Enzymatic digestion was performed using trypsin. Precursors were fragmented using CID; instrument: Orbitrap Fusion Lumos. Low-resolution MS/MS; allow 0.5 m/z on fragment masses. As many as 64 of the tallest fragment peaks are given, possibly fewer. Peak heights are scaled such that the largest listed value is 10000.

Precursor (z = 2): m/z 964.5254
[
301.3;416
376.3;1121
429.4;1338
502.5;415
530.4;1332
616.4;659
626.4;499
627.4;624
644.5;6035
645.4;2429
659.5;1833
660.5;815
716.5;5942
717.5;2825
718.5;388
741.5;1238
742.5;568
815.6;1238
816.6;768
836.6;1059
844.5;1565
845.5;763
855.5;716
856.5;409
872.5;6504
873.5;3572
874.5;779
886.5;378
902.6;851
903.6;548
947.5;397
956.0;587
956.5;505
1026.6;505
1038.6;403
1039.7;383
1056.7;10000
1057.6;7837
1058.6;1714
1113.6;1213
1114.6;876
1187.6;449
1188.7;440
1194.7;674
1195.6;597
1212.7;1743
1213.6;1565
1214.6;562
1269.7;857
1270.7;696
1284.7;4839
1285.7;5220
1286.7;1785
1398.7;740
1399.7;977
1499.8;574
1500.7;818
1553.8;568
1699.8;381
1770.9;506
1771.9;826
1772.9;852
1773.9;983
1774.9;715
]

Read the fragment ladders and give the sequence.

A neutral mass of 1927.036 Da follows from the precursor at m/z 964.5254 with charge 2+.

y series, C-terminal end first, starting from the mass of water plus a proton (19.018):
y1 376.3: +357.3 = K(+229.16)
y3 659.5: +283.2 = a mass that would fit P + W
y4 716.5: +57.0 = G
y5 815.6: +99.1 = V
y6 902.6: +87.0 = S
y8 1056.7: +154.1 = a mass that would fit G + P
y9 1187.6: +130.9 = M
y10 1284.7: +97.1 = P
y11 1398.7: +114.0 = N
y12 1499.8: +101.1 = T
Step from the final y ion to the whole peptide (MH+): 428.2 = a mass that would fit A + Q, after taking off the terminal +229.16

In the b series, reading runs from the N-terminus and begins at a proton (1.007):
b1 301.3: +300.3 = A with the terminal +229.16
b2 429.4: +128.1 = Q
b3 530.4: +101.0 = T
b4 644.5: +114.1 = N
b5 741.5: +97.0 = P
b6 872.5: +131.0 = M
b8 1026.6: +154.1 = a mass that would fit G + P
b9 1113.6: +87.0 = S
b10 1212.7: +99.1 = V
b11 1269.7: +57.0 = G
Last b ion to whole peptide (MH+, less water): 640.3 = unidentified residues

Reading, N- to C-terminus: [TMT6plex]-AQTNPM<gap 154.1>SVG<gap 283.2>K[TMT6plex] (unresolved stretches are given as masses).

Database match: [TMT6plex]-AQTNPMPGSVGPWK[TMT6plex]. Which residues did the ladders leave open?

Gap 154.1 -> PG (154.074)
Gap 283.2 -> PW (283.132)
Whole peptide: calculated 1927.039 Da, measured 1927.036.

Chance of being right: 0.99
Peak annotations:
ion	m/z
y1	376.3
y3	659.5
y4	716.5
y5	815.6
y6	902.6
y8	1056.7
y9	1187.6
y10	1284.7
y11	1398.7
y12	1499.8
b1	301.3
b2	429.4
b3	530.4
b4	644.5
b5	741.5
b6	872.5
b8	1026.6
b9	1113.6
b10	1212.7
b11	1269.7
y8-18	1038.6
b4-18	626.4
b4-17	627.4
b6-17	855.5
b10-18	1194.7
a3	502.5
a4	616.4
a6	844.5
b4 M+1	645.4
y3 M+1	660.5
y4 M+1	717.5
b5 M+1	742.5
y5 M+1	816.6
b6-17 M+1	856.5
b6 M+1	873.5
y6 M+1	903.6
y8 M+1	1057.6
b9 M+1	1114.6
b10 M+1	1213.6
b11 M+1	1270.7